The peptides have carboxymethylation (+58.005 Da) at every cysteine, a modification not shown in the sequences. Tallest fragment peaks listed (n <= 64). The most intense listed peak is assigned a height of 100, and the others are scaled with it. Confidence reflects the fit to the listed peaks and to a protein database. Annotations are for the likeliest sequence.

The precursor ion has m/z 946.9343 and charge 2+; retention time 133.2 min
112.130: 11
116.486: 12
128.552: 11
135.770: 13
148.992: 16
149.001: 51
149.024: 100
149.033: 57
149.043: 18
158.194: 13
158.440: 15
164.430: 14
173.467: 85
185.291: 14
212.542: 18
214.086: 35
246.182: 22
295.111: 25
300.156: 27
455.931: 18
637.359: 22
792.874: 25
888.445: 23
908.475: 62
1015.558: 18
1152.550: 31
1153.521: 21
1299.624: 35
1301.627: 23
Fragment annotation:
ion	m/z
y2	246.18
b3	300.16
y5	637.36
y8	908.48
y10	1152.55
y11	1299.62
Possible identities:
#1 ADIFM(ox)FDEPSSYLDVK - 90%
Chemical formula: C86H125N17O29S
Calculated mass: 1891.8550 Da
Bond coverage: 6 of 15
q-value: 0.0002
Protein match: ATP-binding cassette sub-family E member 1 (ABCE1, P61221)
Residues: 235-250
Measured neutral mass: 1891.854 Da
Order taken from the database: A1-I3, F4-M5, D7-E8, P9-S11, Y12-D14, V15-K16

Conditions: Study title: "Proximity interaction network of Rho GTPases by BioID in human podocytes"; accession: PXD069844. The material is from Homo sapiens. Sample conditions: material: immortalized podocytes, streptavidin pulldown; treatment: BioID bait Rac1; genotype: nucleotide-free mutant. Digestion enzyme: trypsin. The spectra were recorded on Orbitrap Fusion.